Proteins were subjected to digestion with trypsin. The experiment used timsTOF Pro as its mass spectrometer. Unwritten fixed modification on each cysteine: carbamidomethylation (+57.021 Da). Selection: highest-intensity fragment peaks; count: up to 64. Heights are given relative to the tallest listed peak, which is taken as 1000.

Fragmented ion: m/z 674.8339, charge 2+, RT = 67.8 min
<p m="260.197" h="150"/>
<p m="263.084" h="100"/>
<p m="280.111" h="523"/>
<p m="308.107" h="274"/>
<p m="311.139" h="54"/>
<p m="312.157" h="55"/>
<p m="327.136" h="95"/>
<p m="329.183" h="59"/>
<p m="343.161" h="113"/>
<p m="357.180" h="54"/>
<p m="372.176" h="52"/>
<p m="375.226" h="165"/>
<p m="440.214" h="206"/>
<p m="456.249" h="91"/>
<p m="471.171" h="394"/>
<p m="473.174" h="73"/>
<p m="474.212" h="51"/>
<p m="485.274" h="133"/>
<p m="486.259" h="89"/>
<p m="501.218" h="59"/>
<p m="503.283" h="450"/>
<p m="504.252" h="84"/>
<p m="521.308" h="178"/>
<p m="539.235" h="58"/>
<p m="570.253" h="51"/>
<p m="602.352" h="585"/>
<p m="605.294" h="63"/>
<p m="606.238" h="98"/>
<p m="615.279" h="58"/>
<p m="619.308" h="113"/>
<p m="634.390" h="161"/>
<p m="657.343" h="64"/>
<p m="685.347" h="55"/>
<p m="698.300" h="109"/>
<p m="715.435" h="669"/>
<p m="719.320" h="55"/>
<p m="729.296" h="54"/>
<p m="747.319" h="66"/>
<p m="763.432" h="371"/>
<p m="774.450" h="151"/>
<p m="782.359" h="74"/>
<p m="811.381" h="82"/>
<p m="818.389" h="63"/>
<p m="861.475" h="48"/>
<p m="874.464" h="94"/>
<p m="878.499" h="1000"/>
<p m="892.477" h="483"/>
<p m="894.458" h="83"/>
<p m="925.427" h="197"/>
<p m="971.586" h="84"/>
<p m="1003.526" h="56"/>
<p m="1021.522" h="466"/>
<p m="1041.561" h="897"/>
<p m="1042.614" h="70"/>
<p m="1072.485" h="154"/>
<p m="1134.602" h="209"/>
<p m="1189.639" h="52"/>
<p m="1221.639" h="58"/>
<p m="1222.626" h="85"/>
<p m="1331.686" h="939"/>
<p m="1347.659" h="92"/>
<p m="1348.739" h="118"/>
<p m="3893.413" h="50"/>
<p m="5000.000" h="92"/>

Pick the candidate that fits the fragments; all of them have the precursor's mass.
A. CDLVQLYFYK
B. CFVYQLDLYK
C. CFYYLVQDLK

C - CFYYLVQDLK. b and y ions matched: 0 for A, 4 for B and 10 for C.

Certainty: 0.99
Ion assignments:
- y2, 260.197
- a2, 280.111
- b2, 308.107
- internal-FY, 311.139
- internal-YY, 327.136
- internal-VQD, 343.161
- internal-QDL, 357.180
- y3, 375.226
- internal-LVQD, 456.249
- b3, 471.171
- y4-H2O, 485.274
- y4-NH3, 486.259
- y4, 503.283
- y5, 602.352
- y6, 715.435
- a5, 719.320
- b5, 747.319
- y7-NH3, 861.475
- y7, 878.499
- y8, 1041.561
Likely co-fragmented peptide: QSLEEEINFLK/2 at m/z 675.35, with b3 329.183, y4 521.308, y5 634.390, y6 763.432, y7 892.477, y8 1021.522, y9 1134.602, y10 1221.639